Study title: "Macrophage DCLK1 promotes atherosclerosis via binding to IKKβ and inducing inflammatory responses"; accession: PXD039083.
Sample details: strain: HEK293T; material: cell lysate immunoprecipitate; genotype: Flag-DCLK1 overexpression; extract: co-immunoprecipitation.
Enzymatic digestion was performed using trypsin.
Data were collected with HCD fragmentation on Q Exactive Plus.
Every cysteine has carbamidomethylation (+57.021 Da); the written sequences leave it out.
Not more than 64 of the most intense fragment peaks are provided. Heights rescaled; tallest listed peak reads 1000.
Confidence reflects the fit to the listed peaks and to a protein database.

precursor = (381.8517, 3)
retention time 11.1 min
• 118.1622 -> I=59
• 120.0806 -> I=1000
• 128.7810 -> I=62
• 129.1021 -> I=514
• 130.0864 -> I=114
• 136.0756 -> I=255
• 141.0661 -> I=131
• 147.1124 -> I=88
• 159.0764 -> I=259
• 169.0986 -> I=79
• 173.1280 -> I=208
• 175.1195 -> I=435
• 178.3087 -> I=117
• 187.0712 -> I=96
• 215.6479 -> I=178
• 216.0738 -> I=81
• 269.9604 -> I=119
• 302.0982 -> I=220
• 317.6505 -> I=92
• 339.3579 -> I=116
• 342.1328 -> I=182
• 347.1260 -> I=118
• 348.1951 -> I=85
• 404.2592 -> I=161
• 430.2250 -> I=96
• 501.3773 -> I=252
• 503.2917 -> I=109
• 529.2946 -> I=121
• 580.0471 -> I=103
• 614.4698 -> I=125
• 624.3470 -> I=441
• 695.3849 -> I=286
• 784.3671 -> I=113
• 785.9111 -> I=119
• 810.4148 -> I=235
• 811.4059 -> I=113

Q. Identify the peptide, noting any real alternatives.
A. {"FGEDAGYTKR": "99%"}

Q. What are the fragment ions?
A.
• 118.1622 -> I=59 [n/a]
• 120.0806 -> I=1000 [immonium F]
• 128.7810 -> I=62 [n/a]
• 129.1021 -> I=514 [n/a]
• 130.0864 -> I=114 [n/a]
• 136.0756 -> I=255 [immonium Y]
• 141.0661 -> I=131 [n/a]
• 147.1124 -> I=88 [n/a]
• 159.0764 -> I=259 [GE-CO internal]
• 169.0986 -> I=79 [n/a]
• 173.1280 -> I=208 [n/a]
• 175.1195 -> I=435 [y1]
• 178.3087 -> I=117 [n/a]
• 187.0712 -> I=96 [GE internal]
• 215.6479 -> I=178 [n/a]
• 216.0738 -> I=81 [n/a]
• 269.9604 -> I=119 [n/a]
• 302.0982 -> I=220 [GED internal]
• 317.6505 -> I=92 [n/a]
• 339.3579 -> I=116 [n/a]
• 342.1328 -> I=182 [n/a]
• 347.1260 -> I=118 [n/a]
• 348.1951 -> I=85 [y6(2+)]
• 404.2592 -> I=161 [y3]
• 430.2250 -> I=96 [n/a]
• 501.3773 -> I=252 [n/a]
• 503.2917 -> I=109 [n/a]
• 529.2946 -> I=121 [n/a]
• 580.0471 -> I=103 [n/a]
• 614.4698 -> I=125 [n/a]
• 624.3470 -> I=441 [y5]
• 695.3849 -> I=286 [y6]
• 784.3671 -> I=113 [n/a]
• 785.9111 -> I=119 [n/a]
• 810.4148 -> I=235 [y7]
• 811.4059 -> I=113 [n/a]

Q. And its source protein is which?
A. Ubiquitin thioesterase OTU1 (YOD1, Q5VVQ6), residues 249 to 258.

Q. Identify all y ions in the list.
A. y1, y3, y5, y6 and y7.